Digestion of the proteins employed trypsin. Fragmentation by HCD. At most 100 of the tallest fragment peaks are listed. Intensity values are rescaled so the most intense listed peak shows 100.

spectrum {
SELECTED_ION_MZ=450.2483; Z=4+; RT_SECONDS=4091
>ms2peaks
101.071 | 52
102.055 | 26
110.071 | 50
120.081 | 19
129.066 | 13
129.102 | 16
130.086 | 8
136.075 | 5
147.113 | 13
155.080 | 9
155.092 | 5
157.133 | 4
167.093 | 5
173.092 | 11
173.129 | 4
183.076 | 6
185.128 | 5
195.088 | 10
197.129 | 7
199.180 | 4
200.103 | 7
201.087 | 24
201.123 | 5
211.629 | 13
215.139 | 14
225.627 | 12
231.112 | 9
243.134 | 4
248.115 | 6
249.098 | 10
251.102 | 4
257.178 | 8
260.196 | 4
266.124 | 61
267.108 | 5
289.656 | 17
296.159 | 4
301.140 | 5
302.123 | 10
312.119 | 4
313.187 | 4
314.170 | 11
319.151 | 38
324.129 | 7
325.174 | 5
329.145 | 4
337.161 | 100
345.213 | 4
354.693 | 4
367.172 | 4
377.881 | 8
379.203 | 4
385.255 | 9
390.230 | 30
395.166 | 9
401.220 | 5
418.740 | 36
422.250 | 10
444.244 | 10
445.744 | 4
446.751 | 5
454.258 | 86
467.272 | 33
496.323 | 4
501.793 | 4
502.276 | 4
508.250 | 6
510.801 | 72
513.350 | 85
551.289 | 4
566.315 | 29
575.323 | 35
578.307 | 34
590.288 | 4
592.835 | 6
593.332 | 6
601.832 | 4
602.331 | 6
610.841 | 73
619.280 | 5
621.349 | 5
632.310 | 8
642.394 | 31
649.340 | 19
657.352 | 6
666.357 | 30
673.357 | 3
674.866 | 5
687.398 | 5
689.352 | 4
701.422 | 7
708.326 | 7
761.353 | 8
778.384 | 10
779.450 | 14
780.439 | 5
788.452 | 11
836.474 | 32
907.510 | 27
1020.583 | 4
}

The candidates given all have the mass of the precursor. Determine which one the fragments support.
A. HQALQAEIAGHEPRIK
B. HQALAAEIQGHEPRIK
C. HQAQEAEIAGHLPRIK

A, that is, HQALQAEIAGHEPRIK. b and y ions matched in the spectrum: 24 for A, 14 for B and 7 for C.

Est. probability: 99%
Interpreted peaks:
y1 147.113
y2 260.196
y4 513.350
y4^2+ 257.178
y5 642.394
y6 779.450
y6^2+ 390.230
y7 836.474
y7^2+ 418.740
y8 907.510
y8^2+ 454.258
y9^2+ 510.801
y10^2+ 575.323
y11^2+ 610.841
y12^2+ 674.866
b2 266.124
b3 337.161
b4^2+ 225.627
b5 578.307
b5^2+ 289.656
b6 649.340
b6^2+ 325.174
b7 778.384
b15^3+ 551.289
y1-H2O 129.102
y1-NH3 130.086
y4-NH3 496.323
y5-NH3^2+ 313.187
y9-H2O^2+ 501.793
y10-H2O^2+ 566.315
y11-H2O^2+ 601.832
y11-NH3^2+ 602.331
y12-NH3^2+ 666.357
b2-H2O 248.115
b2-NH3 249.098
b3-H2O 319.151
b6-NH3 632.310
b7-NH3 761.353
a6 621.349
precursor-H2O^4+ 445.744
int(AG) 129.066
int(AL-CO) 157.133
int(GH-CO) 167.093
int(AE-CO) 173.092
int(AE-H2O) 183.076
int(AL) 185.128
int(GH) 195.088
int(QA) 200.103
int(AE) 201.087
int(EI-CO) 215.139
int(EI) 243.134
int(HE) 267.108
int(AEI-H2O) 296.159
int(AEI) 314.170
int(GHE) 324.129
int(QAE) 329.145
int(AGHE) 395.166
Imm-Q 101.071
Imm-E 102.055
Imm-H 110.071